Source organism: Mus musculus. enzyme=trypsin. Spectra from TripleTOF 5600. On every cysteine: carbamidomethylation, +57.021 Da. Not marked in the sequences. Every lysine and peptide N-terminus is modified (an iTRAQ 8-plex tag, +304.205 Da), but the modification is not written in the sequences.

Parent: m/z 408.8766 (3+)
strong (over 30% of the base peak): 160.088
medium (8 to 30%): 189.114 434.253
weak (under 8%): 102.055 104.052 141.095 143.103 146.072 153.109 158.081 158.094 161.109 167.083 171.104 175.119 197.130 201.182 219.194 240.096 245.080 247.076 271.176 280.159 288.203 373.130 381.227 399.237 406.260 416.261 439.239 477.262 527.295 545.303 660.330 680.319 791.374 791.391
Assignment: EMDEQIR
Match probability: 99%
Chemical formula: C43[13C]7H85N14[15N]O18S
Monoisotopic mass: 1223.6123 Da
Share of listed intensity explained: 28%
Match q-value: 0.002
Neutral mass: 1223.608 Da
Order not fixed by the main ion series: none
Peak identities: 175.119 y1, 288.203 y2, 416.261 y3, 545.303 y4, 660.330 y5, 791.374 y6, 434.253 b1, 680.319 b3, 158.094 y1-NH3, 271.176 y2-NH3, 399.237 y3-NH3, 527.295 y4-H2O, 406.260 a1, 102.055 imm. E, 104.052 imm. M